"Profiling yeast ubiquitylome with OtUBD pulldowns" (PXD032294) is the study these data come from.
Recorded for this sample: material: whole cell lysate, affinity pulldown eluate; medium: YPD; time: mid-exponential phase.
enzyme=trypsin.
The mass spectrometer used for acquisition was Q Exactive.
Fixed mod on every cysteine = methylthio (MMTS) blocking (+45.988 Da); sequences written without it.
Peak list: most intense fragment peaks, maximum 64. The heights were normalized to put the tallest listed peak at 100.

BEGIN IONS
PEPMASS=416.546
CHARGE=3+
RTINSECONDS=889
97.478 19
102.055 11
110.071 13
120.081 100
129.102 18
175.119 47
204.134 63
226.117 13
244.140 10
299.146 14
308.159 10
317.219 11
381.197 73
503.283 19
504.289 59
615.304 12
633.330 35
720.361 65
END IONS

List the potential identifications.
SRHFSESNKR [0.99]

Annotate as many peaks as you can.
102.055 -> imm. E; 110.071 -> imm. H; 120.081 -> imm. F; 175.119 -> y1; 244.140 -> b2; 299.146 -> b5-H2O²⁺; 381.197 -> b3; 504.289 -> y4; 615.304 -> b5; 633.330 -> y5; 720.361 -> y6

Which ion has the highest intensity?
The peak at m/z 120.081 is imm. F: the immonium ion of phenylalanine.